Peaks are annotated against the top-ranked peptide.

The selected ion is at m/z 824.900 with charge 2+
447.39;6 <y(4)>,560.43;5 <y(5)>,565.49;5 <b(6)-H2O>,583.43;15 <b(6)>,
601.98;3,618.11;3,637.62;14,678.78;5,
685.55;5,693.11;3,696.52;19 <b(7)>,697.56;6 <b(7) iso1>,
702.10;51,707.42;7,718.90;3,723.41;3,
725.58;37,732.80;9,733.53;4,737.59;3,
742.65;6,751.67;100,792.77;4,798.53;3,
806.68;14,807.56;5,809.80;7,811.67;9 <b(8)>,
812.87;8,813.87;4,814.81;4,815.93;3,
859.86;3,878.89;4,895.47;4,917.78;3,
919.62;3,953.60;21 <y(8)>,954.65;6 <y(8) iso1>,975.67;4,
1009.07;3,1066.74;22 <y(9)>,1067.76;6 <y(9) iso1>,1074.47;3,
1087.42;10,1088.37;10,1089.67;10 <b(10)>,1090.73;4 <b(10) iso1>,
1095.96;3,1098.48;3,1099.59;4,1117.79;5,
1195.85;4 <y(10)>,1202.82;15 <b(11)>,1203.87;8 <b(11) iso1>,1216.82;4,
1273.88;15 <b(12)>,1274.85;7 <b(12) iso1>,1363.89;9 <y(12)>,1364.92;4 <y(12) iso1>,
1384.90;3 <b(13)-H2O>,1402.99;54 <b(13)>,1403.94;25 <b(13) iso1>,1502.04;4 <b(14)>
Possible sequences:
  ALTPAEIDDYLAEVE, firm
Chemical formula: C73H113N15O28
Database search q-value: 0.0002
From protein: Proteasome subunit alpha type (SELMODRAFT_177615, D8S7M6)
Residues: 219-233
Protein's organism: Selaginella moellendorffii
Observed mass: 1647.785 Da
Order not shown by the fragments: A1-T3, P4-A5, D9-Y10

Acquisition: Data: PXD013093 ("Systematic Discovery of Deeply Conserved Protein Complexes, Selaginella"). The biological material was derived from Selaginella moellendorffii. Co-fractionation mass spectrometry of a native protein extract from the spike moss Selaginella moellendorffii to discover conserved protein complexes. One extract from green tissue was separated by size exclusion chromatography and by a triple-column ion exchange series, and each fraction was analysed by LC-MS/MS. Sample conditions: run type: fraction series; material: green tissue; extract: native protein extract, size exclusion chromatography; fraction: SEC fraction 04. Proteolysis was carried out with trypsin. Run on Orbitrap Fusion Lumos. Fragments were measured at unit resolution, so match them within 0.5 m/z.